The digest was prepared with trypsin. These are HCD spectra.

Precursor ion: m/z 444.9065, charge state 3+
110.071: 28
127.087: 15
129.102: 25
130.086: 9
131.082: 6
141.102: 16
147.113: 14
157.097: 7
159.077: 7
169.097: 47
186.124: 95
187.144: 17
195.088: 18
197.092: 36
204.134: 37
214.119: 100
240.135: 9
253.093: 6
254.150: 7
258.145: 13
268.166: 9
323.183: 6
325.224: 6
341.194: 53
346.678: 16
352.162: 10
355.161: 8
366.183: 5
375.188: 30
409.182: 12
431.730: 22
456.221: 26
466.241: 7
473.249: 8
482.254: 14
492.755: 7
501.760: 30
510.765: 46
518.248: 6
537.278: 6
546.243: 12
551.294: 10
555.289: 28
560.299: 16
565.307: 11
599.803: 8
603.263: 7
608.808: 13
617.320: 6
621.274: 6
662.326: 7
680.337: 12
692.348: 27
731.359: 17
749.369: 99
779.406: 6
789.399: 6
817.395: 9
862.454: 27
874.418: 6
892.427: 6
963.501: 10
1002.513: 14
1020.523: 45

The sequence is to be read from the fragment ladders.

For the precursor at m/z 444.9065 in charge state 3+, the neutral mass is 1331.698 Da.

The y series goes from the C-terminus, and its starting value is water plus a proton (19.018):
y1 147.113: +128.095 = K
y2 204.134: +57.021 = G
y3 341.194: +137.060 = H
y4 456.221: +115.027 = D
y5 555.289: +99.068 = V
y6 692.348: +137.059 = H
y7 749.369: +57.021 = G
y8 862.454: +113.085 = L/I
y9 963.501: +101.047 = T
y10 1020.523: +57.022 = G
Gap from the last y ion to MH+: 312.18 = an open gap

These steps get as far as [312.18 Da]GTLGHVDHGK, leaving the gaps open. L is written for L/I.

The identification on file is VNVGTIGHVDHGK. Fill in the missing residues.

312.18: VNV, 312.180 by calculation
The peptide's calculated mass is 1331.695 Da.

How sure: 99%
Annotation:
  214.12 b2
  749.37 y7
  186.12 a2
  341.19 y3
  510.77 y10^2
  1020.52 y10
  204.13 y2
  197.09 b2-NH3
  501.76 y10-H2O^2
  375.19 y7^2
  110.07 imm(H)
  555.29 y5
  862.45 y8
  692.35 y6
  456.22 y4
  129.10 y1-H2O
  431.73 y8^2
  195.09 int. GH
  731.36 y7-H2O
  560.30 y11^2
  346.68 y6^2
  1002.51 y10-H2O
  147.11 y1
  482.25 y9^2
  608.81 y12-NH3^2
  258.15 int. VGT
  409.18 int. GHVD
  963.50 y9
  551.29 y11-H2O^2
  352.16 int. HVD
  240.14 int. VGT-H2O
  130.09 y1-NH3
  473.25 y9-H2O^2
  159.08 int. GT
  157.10 int. VG
  131.08 int. GT-CO
  253.09 int. DH
  323.18 y3-H2O
  617.32 y12^2
  537.28 y5-H2O
  366.18 y7-H2O^2